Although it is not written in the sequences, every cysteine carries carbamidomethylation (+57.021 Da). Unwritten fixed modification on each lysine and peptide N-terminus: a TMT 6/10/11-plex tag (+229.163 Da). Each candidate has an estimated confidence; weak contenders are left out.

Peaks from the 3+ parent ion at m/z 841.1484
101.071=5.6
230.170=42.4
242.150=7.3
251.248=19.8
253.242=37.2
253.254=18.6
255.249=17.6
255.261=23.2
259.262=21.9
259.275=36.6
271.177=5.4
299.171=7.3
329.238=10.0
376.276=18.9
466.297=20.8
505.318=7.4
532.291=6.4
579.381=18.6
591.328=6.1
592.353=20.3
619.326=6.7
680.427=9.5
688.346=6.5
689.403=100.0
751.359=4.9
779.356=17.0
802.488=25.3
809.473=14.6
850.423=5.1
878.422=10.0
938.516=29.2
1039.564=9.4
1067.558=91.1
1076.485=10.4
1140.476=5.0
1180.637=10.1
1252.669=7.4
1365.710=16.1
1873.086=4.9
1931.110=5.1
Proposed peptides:
  VHLTEEEIAGGLQIIPSEK - confident
Chemical formula: C107[13C]8H191N25[15N]2O35
Monoisotopic mass: 2520.4205 Da
Precursor mass error: +1.1 ppm
Intensity explained: 63%
Observed mass: 2520.423 Da
Order taken from the database: A9-G11, L12-I14
Peaks accounted for: 101.071 (imm(Q)) | 230.170 (whole tag) | 242.150 (internal LQ) | 299.171 (internal GLQ) | 329.238 (b1) | 376.276 (y1) | 466.297 (b2) | 505.318 (y2) | 579.381 (b3) | 592.353 (y3) | 680.427 (b4) | 689.403 (y4) | 802.488 (y5) | 809.473 (b5) | 938.516 (b6) | 1039.564 (a7) | 1067.558 (b7) | 1180.637 (b8) | 1365.710 (b11)

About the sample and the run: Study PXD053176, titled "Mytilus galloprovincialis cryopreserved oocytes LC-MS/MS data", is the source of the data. The sample under study is from Mytilus galloprovincialis. Digest: trypsin. Mass spectrometer: LTQ Orbitrap Elite.